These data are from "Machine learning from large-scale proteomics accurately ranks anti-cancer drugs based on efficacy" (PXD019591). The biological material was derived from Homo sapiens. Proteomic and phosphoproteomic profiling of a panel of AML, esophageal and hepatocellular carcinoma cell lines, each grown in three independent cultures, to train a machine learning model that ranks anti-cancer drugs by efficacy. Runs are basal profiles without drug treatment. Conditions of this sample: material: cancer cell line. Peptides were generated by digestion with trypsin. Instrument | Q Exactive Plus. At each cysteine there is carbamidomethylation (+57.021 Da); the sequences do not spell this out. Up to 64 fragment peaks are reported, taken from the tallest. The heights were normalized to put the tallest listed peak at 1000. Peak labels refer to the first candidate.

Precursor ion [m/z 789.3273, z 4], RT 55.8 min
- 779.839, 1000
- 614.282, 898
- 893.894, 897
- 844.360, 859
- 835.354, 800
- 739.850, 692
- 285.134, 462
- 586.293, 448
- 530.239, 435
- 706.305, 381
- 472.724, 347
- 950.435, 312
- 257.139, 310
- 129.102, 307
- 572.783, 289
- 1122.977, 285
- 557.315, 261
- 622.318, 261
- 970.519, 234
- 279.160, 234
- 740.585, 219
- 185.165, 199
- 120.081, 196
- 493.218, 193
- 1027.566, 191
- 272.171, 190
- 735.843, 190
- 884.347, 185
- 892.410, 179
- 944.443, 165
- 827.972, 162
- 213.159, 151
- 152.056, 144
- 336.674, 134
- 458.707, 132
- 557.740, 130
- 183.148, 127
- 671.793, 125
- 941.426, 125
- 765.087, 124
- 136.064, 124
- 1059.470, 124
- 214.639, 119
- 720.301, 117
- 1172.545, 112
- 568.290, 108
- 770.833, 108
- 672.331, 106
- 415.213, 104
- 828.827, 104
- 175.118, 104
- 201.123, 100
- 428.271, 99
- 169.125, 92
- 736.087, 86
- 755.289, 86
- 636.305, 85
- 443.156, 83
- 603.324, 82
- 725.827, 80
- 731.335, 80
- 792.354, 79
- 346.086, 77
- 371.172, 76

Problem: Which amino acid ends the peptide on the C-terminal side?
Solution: Arginine (R).

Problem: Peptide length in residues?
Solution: 25 amino acid residues.

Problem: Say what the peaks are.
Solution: y1 175.118; y2 272.171; y3 428.271; y3(2+) 214.639; y4 557.315; y4(2+) 279.160; y5(2+) 336.674; y7(2+) 458.707; b2 285.134; b5 586.293; b7(2+) 415.213; b8 944.443; b8(2+) 472.724; b9 1059.470; b9(2+) 530.239; b10 1172.545; y8-H3PO4(2+) 493.218; y9-H3PO4(2+) 557.740; y10-H3PO4(2+) 614.282; y11-H3PO4(2+) 671.793; y12-H3PO4(2+) 755.289; y13-H3PO4(2+) 828.827; b5-H2O 568.290; a2 257.139; internal-DDD 346.086; immonium F 120.081

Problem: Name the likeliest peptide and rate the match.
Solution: HFSTLKDDDLVEFS(ph)DLES(ph)EDDERPR
Probability: 0.99

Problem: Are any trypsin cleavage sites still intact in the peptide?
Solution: Missed after K6; count 1.

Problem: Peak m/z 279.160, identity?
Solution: m/z 279.160 is assigned as y4(2+), that is, the last 4 residues (ERPR), charge 2+.

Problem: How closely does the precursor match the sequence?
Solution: The m/z calculates to 789.3286, so the error is -1.7 ppm.

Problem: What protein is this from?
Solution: Chromodomain-helicase-DNA-binding protein 8 (CHD8, Q9HCK8), residues 1407 to 1431.